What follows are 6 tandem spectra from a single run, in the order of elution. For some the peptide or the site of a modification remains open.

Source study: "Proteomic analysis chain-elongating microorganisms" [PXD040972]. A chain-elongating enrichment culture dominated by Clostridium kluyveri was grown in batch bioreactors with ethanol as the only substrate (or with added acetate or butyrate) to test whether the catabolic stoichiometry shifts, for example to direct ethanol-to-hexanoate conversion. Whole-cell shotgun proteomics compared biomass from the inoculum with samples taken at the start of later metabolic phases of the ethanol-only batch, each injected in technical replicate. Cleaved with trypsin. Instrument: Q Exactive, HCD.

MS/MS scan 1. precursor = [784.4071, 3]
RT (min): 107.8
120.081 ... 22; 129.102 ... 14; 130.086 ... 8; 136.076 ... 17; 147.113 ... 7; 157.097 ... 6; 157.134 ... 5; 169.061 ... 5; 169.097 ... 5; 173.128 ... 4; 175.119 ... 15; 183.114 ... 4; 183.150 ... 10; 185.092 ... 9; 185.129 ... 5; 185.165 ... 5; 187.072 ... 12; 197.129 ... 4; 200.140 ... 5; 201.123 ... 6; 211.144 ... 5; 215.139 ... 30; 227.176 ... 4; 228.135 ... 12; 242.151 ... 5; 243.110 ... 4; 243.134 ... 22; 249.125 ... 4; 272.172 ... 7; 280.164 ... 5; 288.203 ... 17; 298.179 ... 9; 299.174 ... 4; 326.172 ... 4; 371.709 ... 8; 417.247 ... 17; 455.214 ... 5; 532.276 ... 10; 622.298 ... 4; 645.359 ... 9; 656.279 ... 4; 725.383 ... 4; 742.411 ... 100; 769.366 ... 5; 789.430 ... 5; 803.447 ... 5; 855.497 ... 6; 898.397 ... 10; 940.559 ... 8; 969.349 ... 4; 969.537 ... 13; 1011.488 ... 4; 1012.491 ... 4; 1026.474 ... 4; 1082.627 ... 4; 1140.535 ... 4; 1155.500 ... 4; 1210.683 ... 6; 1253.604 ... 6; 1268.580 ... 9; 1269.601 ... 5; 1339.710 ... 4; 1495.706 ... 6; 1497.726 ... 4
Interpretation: IEFENQHIEGALNIPLDELR as its M+1 isotope
Reliability: 99%
Modifications: none | Theoretical neutral mass: 2349.1965 Da | Matched intensity: 70% | Bond coverage: 13 of 19 | Precursor neutral mass: 2350.199 Da (M+1 peak) | Residues whose order the peaks leave open: I1-E2, F3-H7, G10-A11
Interpreted peaks:
120.081 ... 22 = Imm-F; 129.102 ... 14 = ?; 130.086 ... 8 = ?; 136.076 ... 17 = ?; 147.113 ... 7 = ?; 157.097 ... 6 = ?; 157.134 ... 5 = int. AL-CO; 169.061 ... 5 = int. EG-H2O; 169.097 ... 5 = ?; 173.128 ... 4 = ?; 175.119 ... 15 = y1; 183.114 ... 4 = ?; 183.150 ... 10 = int. IP-CO; 185.092 ... 9 = ?; 185.129 ... 5 = int. AL; 185.165 ... 5 = ?; 187.072 ... 12 = int. EG; 197.129 ... 4 = ?; 200.140 ... 5 = int. LN-CO; 201.123 ... 6 = ?; 211.144 ... 5 = int. IP; 215.139 ... 30 = a2; 227.176 ... 4 = ?; 228.135 ... 12 = int. LN; 242.151 ... 5 = int. GAL; 243.110 ... 4 = int. NQ; 243.134 ... 22 = b2; 249.125 ... 4 = ?; 272.172 ... 7 = ?; 280.164 ... 5 = ?; 288.203 ... 17 = y2; 298.179 ... 9 = ?; 299.174 ... 4 = int. ALN; 326.172 ... 4 = int. PLD; 371.709 ... 8 = y6^2+; 417.247 ... 17 = y3; 455.214 ... 5 = int. PLDE; 532.276 ... 10 = y4; 622.298 ... 4 = ?; 645.359 ... 9 = y5; 656.279 ... 4 = ?; 725.383 ... 4 = y6-NH3; 742.411 ... 100 = y6; 769.366 ... 5 = ?; 789.430 ... 5 = ?; 803.447 ... 5 = ?; 855.497 ... 6 = y7; 898.397 ... 10 = b7; 940.559 ... 8 = ?; 969.349 ... 4 = ?; 969.537 ... 13 = y8; 1011.488 ... 4 = b8; 1012.491 ... 4 = b8 iso1; 1026.474 ... 4 = ?; 1082.627 ... 4 = y9; 1140.535 ... 4 = b9; 1155.500 ... 4 = ?; 1210.683 ... 6 = y11; 1253.604 ... 6 = ?; 1268.580 ... 9 = b11; 1269.601 ... 5 = ?; 1339.710 ... 4 = y12; 1495.706 ... 6 = b13; 1497.726 ... 4 = ?

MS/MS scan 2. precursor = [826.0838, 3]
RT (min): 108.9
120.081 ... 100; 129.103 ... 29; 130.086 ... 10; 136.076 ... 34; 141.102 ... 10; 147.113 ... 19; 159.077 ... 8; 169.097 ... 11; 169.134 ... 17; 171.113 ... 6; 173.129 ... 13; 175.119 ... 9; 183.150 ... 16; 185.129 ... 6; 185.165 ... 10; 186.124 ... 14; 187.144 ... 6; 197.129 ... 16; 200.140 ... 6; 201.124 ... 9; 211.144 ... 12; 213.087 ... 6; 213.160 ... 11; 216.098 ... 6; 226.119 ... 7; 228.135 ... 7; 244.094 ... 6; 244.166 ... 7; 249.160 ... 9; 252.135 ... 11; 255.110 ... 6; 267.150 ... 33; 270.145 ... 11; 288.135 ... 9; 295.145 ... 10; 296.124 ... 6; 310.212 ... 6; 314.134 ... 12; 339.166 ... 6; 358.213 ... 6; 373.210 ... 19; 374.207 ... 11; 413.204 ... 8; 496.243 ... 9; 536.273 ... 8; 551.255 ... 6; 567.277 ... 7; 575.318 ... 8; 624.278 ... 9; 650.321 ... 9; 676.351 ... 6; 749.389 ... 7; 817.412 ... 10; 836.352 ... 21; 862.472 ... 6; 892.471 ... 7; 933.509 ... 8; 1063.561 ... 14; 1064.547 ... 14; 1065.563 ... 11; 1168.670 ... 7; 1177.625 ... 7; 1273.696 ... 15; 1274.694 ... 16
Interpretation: FFGTAPATVYENLTAIDKYPEK as its M+1 isotope
Reliability: 65%
Other possibilities: FFGTAPATVYEN[Deamidated]LTAIDKYPEK, probability 20%
Either deamidation, or the instrument picked a heavier isotope.
Precursor neutral mass: 2475.230 Da (M+1 peak)
Interpreted peaks for the leading candidate:
120.081 ... 100 = Imm-F; 129.103 ... 29 = y1-H2O; 130.086 ... 10 = y1-NH3; 136.076 ... 34 = Imm-Y; 141.102 ... 10 = ?; 147.113 ... 19 = y1; 159.077 ... 8 = ?; 169.097 ... 11 = ?; 169.134 ... 17 = ?; 171.113 ... 6 = ?; 173.129 ... 13 = ?; 175.119 ... 9 = ?; 183.150 ... 16 = ?; 185.129 ... 6 = ?; 185.165 ... 10 = ?; 186.124 ... 14 = ?; 187.144 ... 6 = ?; 197.129 ... 16 = ?; 200.140 ... 6 = ?; 201.124 ... 9 = ?; 211.144 ... 12 = ?; 213.087 ... 6 = ?; 213.160 ... 11 = ?; 216.098 ... 6 = ?; 226.119 ... 7 = ?; 228.135 ... 7 = ?; 244.094 ... 6 = ?; 244.166 ... 7 = ?; 249.160 ... 9 = ?; 252.135 ... 11 = int. TAP-H2O; 255.110 ... 6 = ?; 267.150 ... 33 = a2; 270.145 ... 11 = int. TAP; 288.135 ... 9 = ?; 295.145 ... 10 = b2; 296.124 ... 6 = ?; 310.212 ... 6 = ?; 314.134 ... 12 = ?; 339.166 ... 6 = ?; 358.213 ... 6 = ?; 373.210 ... 19 = y3; 374.207 ... 11 = ?; 413.204 ... 8 = ?; 496.243 ... 9 = ?; 536.273 ... 8 = y4; 551.255 ... 6 = ?; 567.277 ... 7 = ?; 575.318 ... 8 = ?; 624.278 ... 9 = ?; 650.321 ... 9 = ?; 676.351 ... 6 = ?; 749.389 ... 7 = ?; 817.412 ... 10 = ?; 836.352 ... 21 = ?; 862.472 ... 6 = ?; 892.471 ... 7 = b9; 933.509 ... 8 = ?; 1063.561 ... 14 = ?; 1064.547 ... 14 = y9; 1065.563 ... 11 = ?; 1168.670 ... 7 = ?; 1177.625 ... 7 = y10; 1273.696 ... 15 = y11-H2O; 1274.694 ... 16 = y11-H2O iso1

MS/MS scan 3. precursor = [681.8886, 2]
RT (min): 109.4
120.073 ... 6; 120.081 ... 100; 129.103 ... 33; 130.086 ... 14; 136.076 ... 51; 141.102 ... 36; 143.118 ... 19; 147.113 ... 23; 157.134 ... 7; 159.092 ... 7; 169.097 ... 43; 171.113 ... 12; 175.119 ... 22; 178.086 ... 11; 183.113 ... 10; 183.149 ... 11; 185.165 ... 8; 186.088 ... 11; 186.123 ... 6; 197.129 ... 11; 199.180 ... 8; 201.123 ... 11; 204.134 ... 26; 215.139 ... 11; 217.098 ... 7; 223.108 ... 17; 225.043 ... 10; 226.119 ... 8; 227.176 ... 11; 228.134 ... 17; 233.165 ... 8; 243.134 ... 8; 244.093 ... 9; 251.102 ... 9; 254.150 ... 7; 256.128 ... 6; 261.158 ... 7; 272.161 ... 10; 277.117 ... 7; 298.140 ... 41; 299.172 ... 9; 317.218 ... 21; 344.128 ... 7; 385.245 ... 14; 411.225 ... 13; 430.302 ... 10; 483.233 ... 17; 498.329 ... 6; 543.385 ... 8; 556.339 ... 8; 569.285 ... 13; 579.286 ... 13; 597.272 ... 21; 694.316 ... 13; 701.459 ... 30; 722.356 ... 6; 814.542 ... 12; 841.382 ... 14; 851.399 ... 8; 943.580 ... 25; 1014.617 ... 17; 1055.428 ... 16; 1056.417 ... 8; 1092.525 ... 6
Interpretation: YSPAEISAIILGK as its M+1 isotope
Reliability: 99%
Modifications: none | Theoretical neutral mass: 1360.7602 Da | Matched intensity: 40% | Bond coverage: 10 of 12 | Precursor neutral mass: 1361.763 Da (M+1 peak) | Residues whose order the peaks leave open: Y1-S2, S7-A8
Interpreted peaks:
120.073 ... 6 = ?; 120.081 ... 100 = ?; 129.103 ... 33 = y1-H2O; 130.086 ... 14 = y1-NH3; 136.076 ... 51 = Imm-Y; 141.102 ... 36 = ?; 143.118 ... 19 = ?; 147.113 ... 23 = y1; 157.134 ... 7 = ?; 159.092 ... 7 = ?; 169.097 ... 43 = ?; 171.113 ... 12 = ?; 175.119 ... 22 = ?; 178.086 ... 11 = ?; 183.113 ... 10 = ?; 183.149 ... 11 = ?; 185.165 ... 8 = ?; 186.088 ... 11 = ?; 186.123 ... 6 = y2-H2O; 197.129 ... 11 = ?; 199.180 ... 8 = ?; 201.123 ... 11 = ?; 204.134 ... 26 = y2; 215.139 ... 11 = ?; 217.098 ... 7 = ?; 223.108 ... 17 = a2; 225.043 ... 10 = ?; 226.119 ... 8 = ?; 227.176 ... 11 = ?; 228.134 ... 17 = ?; 233.165 ... 8 = ?; 243.134 ... 8 = ?; 244.093 ... 9 = ?; 251.102 ... 9 = b2; 254.150 ... 7 = int. ISA-H2O; 256.128 ... 6 = int. SPA; 261.158 ... 7 = ?; 272.161 ... 10 = int. ISA; 277.117 ... 7 = ?; 298.140 ... 41 = int. PAE; 299.172 ... 9 = ?; 317.218 ... 21 = y3; 344.128 ... 7 = ?; 385.245 ... 14 = int. ISAI; 411.225 ... 13 = int. PAEI; 430.302 ... 10 = y4; 483.233 ... 17 = ?; 498.329 ... 6 = ?; 543.385 ... 8 = y5; 556.339 ... 8 = y11^2+; 569.285 ... 13 = ?; 579.286 ... 13 = ?; 597.272 ... 21 = ?; 694.316 ... 13 = ?; 701.459 ... 30 = y7; 722.356 ... 6 = ?; 814.542 ... 12 = y8; 841.382 ... 14 = ?; 851.399 ... 8 = ?; 943.580 ... 25 = y9; 1014.617 ... 17 = y10; 1055.428 ... 16 = ?; 1056.417 ... 8 = ?; 1092.525 ... 6 = ?

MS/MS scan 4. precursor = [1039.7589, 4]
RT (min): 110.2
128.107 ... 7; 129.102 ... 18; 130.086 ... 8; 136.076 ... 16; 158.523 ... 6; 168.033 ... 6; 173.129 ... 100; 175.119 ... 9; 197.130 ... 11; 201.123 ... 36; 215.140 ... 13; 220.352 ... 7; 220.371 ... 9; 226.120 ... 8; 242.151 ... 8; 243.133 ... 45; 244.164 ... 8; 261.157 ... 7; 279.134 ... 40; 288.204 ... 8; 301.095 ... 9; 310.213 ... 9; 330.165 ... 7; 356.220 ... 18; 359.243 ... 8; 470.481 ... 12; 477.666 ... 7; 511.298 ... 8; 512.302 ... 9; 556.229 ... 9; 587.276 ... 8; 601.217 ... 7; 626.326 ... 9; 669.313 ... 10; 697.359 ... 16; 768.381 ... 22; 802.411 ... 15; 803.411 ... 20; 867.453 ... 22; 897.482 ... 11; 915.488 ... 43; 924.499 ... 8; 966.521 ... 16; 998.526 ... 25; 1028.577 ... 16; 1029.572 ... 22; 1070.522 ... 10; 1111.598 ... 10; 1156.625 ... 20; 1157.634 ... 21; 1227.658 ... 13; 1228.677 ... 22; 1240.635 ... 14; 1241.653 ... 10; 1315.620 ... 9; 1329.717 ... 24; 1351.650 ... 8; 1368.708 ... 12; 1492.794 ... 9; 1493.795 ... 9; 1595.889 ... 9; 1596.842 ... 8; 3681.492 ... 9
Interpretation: TVESSNSTLHTTQQQTSAIQETNAN[Deamidated]LQEITSIADHLNK as its M+2 isotope
Reliability: 45%
Other possibilities: TVESSNSTLHTTQQQTSAIQETN[Deamidated]ANLQEITSIADHLNK as its M+2 isotope, probability 25%; TVESSNSTLHTTQQQTSAIQ[Deamidated]ETNANLQEITSIADHLNK as its M+2 isotope, probability 5%; TVESSN[Deamidated]STLHTTQQQTSAIQETNANLQEITSIADHLNK as its M+2 isotope, probability 5%
Precursor neutral mass: 4155.006 Da (M+2 peak)
Interpreted peaks for the leading candidate:
128.107 ... 7 = ?; 129.102 ... 18 = y1-H2O; 130.086 ... 8 = y1-NH3; 136.076 ... 16 = ?; 158.523 ... 6 = ?; 168.033 ... 6 = ?; 173.129 ... 100 = a2; 175.119 ... 9 = ?; 197.130 ... 11 = ?; 201.123 ... 36 = b2; 215.140 ... 13 = ?; 220.352 ... 7 = ?; 220.371 ... 9 = ?; 226.120 ... 8 = ?; 242.151 ... 8 = ?; 243.133 ... 45 = ?; 244.164 ... 8 = ?; 261.157 ... 7 = y2; 279.134 ... 40 = ?; 288.204 ... 8 = ?; 301.095 ... 9 = ?; 310.213 ... 9 = ?; 330.165 ... 7 = b3; 356.220 ... 18 = ?; 359.243 ... 8 = ?; 470.481 ... 12 = ?; 477.666 ... 7 = ?; 511.298 ... 8 = y4; 512.302 ... 9 = y4 iso1; 556.229 ... 9 = ?; 587.276 ... 8 = ?; 601.217 ... 7 = ?; 626.326 ... 9 = y5; 669.313 ... 10 = ?; 697.359 ... 16 = y6; 768.381 ... 22 = ?; 802.411 ... 15 = ?; 803.411 ... 20 = ?; 867.453 ... 22 = ?; 897.482 ... 11 = y8; 915.488 ... 43 = ?; 924.499 ... 8 = ?; 966.521 ... 16 = ?; 998.526 ... 25 = y9; 1028.577 ... 16 = ?; 1029.572 ... 22 = ?; 1070.522 ... 10 = y19^2+; 1111.598 ... 10 = y10; 1156.625 ... 20 = ?; 1157.634 ... 21 = ?; 1227.658 ... 13 = ?; 1228.677 ... 22 = ?; 1240.635 ... 14 = y11; 1241.653 ... 10 = ?; 1315.620 ... 9 = ?; 1329.717 ... 24 = ?; 1351.650 ... 8 = y37^3+; 1368.708 ... 12 = y12; 1492.794 ... 9 = ?; 1493.795 ... 9 = ?; 1595.889 ... 9 = ?; 1596.842 ... 8 = y14; 3681.492 ... 9 = ?

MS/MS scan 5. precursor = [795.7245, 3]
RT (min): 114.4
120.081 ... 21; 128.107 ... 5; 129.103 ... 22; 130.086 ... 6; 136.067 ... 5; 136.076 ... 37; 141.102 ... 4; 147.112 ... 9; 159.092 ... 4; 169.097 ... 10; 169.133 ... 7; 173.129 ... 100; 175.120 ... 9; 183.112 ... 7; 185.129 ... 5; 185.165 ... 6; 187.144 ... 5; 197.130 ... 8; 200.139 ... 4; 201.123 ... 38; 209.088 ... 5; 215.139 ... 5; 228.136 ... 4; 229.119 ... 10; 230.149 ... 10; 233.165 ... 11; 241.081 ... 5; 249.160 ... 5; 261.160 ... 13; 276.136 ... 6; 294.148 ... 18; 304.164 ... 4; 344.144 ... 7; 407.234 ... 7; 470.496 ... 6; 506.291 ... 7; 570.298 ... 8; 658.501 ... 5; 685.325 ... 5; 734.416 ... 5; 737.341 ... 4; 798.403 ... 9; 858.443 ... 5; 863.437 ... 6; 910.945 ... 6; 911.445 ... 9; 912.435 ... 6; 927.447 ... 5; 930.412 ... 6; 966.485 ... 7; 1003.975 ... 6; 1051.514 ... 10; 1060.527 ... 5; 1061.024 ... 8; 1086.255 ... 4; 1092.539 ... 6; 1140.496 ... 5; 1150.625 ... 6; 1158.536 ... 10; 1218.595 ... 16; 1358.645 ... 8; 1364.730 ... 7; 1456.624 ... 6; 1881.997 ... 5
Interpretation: TVLDTLREEGEDVELDYIM[Oxidation]K as its M+1 isotope
Reliability: 99%
Modifications: oxidation on M19 | Theoretical neutral mass: 2383.1465 Da | Matched intensity: 57% | Bond coverage: 10 of 19 | Precursor neutral mass: 2384.152 Da (M+1 peak) | Residues whose order the peaks leave open: T1-V2, L3-E8, E9-D12
Interpreted peaks:
120.081 ... 21 = ?; 128.107 ... 5 = ?; 129.103 ... 22 = y1-H2O; 130.086 ... 6 = y1-NH3; 136.067 ... 5 = ?; 136.076 ... 37 = Imm-Y; 141.102 ... 4 = ?; 147.112 ... 9 = y1; 159.092 ... 4 = ?; 169.097 ... 10 = ?; 169.133 ... 7 = ?; 173.129 ... 100 = a2; 175.120 ... 9 = ?; 183.112 ... 7 = b2-H2O; 185.129 ... 5 = ?; 185.165 ... 6 = ?; 187.144 ... 5 = int. TL-CO; 197.130 ... 8 = int. TL-H2O; 200.139 ... 4 = ?; 201.123 ... 38 = b2; 209.088 ... 5 = ?; 215.139 ... 5 = int. TL; 228.136 ... 4 = ?; 229.119 ... 10 = int. LD; 230.149 ... 10 = y2-CH4SO; 233.165 ... 11 = ?; 241.081 ... 5 = ?; 249.160 ... 5 = ?; 261.160 ... 13 = ?; 276.136 ... 6 = y2-H2O; 294.148 ... 18 = y2; 304.164 ... 4 = ?; 344.144 ... 7 = int. EDV; 407.234 ... 7 = y3; 470.496 ... 6 = ?; 506.291 ... 7 = ?; 570.298 ... 8 = y4; 658.501 ... 5 = ?; 685.325 ... 5 = y5; 734.416 ... 5 = ?; 737.341 ... 4 = ?; 798.403 ... 9 = y6; 858.443 ... 5 = ?; 863.437 ... 6 = ?; 910.945 ... 6 = ?; 911.445 ... 9 = ?; 912.435 ... 6 = ?; 927.447 ... 5 = y7; 930.412 ... 6 = ?; 966.485 ... 7 = ?; 1003.975 ... 6 = ?; 1051.514 ... 10 = ?; 1060.527 ... 5 = y18-CH4SO^2+; 1061.024 ... 8 = y18-CH4SO^2+ iso1; 1086.255 ... 4 = ?; 1092.539 ... 6 = y18^2+; 1140.496 ... 5 = ?; 1150.625 ... 6 = ?; 1158.536 ... 10 = ?; 1218.595 ... 16 = ?; 1358.645 ... 8 = b12; 1364.730 ... 7 = ?; 1456.624 ... 6 = y12; 1881.997 ... 5 = ?

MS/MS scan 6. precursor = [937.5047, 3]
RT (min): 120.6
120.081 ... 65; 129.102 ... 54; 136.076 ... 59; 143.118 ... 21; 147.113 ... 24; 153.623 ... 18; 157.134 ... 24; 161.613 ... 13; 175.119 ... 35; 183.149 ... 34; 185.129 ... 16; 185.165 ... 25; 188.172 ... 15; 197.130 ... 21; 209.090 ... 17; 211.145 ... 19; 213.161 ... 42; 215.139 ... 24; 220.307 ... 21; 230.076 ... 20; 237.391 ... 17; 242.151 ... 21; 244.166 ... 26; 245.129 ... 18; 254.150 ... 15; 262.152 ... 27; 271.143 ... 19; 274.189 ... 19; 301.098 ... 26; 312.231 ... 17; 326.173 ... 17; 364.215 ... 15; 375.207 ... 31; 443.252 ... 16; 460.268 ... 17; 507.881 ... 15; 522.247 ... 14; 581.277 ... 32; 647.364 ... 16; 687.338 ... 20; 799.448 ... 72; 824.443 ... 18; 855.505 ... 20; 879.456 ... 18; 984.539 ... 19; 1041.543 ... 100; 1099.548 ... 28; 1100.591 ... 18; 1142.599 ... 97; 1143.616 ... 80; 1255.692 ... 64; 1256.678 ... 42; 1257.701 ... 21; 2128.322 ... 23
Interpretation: IADSSLAAAVSNAGGVGIITGNAPLEWVR as its M+1 isotope
Reliability: 85%
Modifications: none | Theoretical neutral mass: 2808.4770 Da | Matched intensity: 32% | Bond coverage: 9 of 28 | Precursor neutral mass: 2809.492 Da (M+1 peak) | Residues whose order the peaks leave open: I1-A2, D3-I18, N22-A23, P24-E26
Interpreted peaks:
120.081 ... 65 = ?; 129.102 ... 54 = ?; 136.076 ... 59 = ?; 143.118 ... 21 = ?; 147.113 ... 24 = ?; 153.623 ... 18 = ?; 157.134 ... 24 = a2; 161.613 ... 13 = ?; 175.119 ... 35 = y1; 183.149 ... 34 = ?; 185.129 ... 16 = b2; 185.165 ... 25 = ?; 188.172 ... 15 = ?; 197.130 ... 21 = ?; 209.090 ... 17 = ?; 211.145 ... 19 = ?; 213.161 ... 42 = ?; 215.139 ... 24 = ?; 220.307 ... 21 = ?; 230.076 ... 20 = ?; 237.391 ... 17 = ?; 242.151 ... 21 = int. AAV; 244.166 ... 26 = ?; 245.129 ... 18 = ?; 254.150 ... 15 = ?; 262.152 ... 27 = ?; 271.143 ... 19 = int. GGVG; 274.189 ... 19 = y2; 301.098 ... 26 = ?; 312.231 ... 17 = ?; 326.173 ... 17 = ?; 364.215 ... 15 = ?; 375.207 ... 31 = ?; 443.252 ... 16 = ?; 460.268 ... 17 = y3; 507.881 ... 15 = ?; 522.247 ... 14 = ?; 581.277 ... 32 = ?; 647.364 ... 16 = ?; 687.338 ... 20 = ?; 799.448 ... 72 = y6; 824.443 ... 18 = ?; 855.505 ... 20 = ?; 879.456 ... 18 = ?; 984.539 ... 19 = y8; 1041.543 ... 100 = y9; 1099.548 ... 28 = ?; 1100.591 ... 18 = ?; 1142.599 ... 97 = y10; 1143.616 ... 80 = ?; 1255.692 ... 64 = y11; 1256.678 ... 42 = ?; 1257.701 ... 21 = ?; 2128.322 ... 23 = ?